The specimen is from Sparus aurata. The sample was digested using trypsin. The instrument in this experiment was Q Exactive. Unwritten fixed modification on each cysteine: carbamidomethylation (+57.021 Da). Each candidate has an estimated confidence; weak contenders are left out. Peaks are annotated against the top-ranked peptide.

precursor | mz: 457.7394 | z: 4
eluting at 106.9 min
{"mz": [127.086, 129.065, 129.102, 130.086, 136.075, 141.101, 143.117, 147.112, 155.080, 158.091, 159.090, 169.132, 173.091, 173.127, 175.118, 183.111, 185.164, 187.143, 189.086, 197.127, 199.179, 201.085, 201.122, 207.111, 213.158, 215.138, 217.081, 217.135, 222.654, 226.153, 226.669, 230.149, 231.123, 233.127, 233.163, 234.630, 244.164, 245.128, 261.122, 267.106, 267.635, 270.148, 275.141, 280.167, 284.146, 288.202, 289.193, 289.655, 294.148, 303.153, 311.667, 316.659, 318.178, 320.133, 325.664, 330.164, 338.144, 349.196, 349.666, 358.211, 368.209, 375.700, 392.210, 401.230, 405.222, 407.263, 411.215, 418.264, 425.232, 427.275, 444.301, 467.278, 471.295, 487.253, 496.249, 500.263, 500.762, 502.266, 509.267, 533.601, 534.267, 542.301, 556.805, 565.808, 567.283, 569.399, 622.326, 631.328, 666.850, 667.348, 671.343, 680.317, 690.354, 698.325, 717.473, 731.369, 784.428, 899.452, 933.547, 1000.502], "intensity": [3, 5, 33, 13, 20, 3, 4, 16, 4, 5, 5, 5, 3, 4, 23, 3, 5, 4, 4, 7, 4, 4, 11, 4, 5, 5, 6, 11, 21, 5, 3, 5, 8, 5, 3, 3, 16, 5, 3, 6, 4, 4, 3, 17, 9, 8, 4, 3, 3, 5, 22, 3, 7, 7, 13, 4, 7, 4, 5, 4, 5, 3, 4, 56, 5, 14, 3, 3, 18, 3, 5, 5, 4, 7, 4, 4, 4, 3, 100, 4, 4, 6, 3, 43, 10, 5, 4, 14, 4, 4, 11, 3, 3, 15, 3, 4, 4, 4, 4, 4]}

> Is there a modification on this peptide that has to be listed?
The answer is no.

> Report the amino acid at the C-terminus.
The residue is arginine (R).

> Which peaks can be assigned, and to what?
175.118 y1; 288.202 y2; 444.301 y3; 222.654 y3++; 280.167 y4++; 401.230 y6++; 509.267 y8++; 565.808 y9++; 631.328 y10++; 666.850 y11++; 731.369 y12++; 533.601 y13+++; 230.149 b2; 496.249 b4; 567.283 b5; 284.146 b5++; 698.325 b6; 349.666 b6++; 158.091 y1-NH3; 427.275 y3-NH3; 542.301 y4-NH3; 671.343 y5-NH3; 784.428 y6-NH3; 899.452 y7-NH3; 1000.502 y8-NH3; 500.263 y8-H2O++; 556.805 y9-H2O++; 622.326 y10-H2O++; 349.196 b3-H2O; 275.141 b5-H2O++; 680.317 b6-H2O; 173.091 int EA-CO; 187.143 int IT-CO; 189.086 int TD-CO; 197.127 int IT-H2O; 201.085 int EA; 215.138 int IT; 217.081 int TD; 267.106 int HE; 320.133 int HEA-H2O; 330.164 int ITD; 338.144 int HEA; 500.762 y8-H2O++ iso1; 667.348 y11++ iso1

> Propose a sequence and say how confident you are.
* TKHEAMITDLEDRLR (secure)

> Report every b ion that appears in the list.
b2, b4, b5 and b6.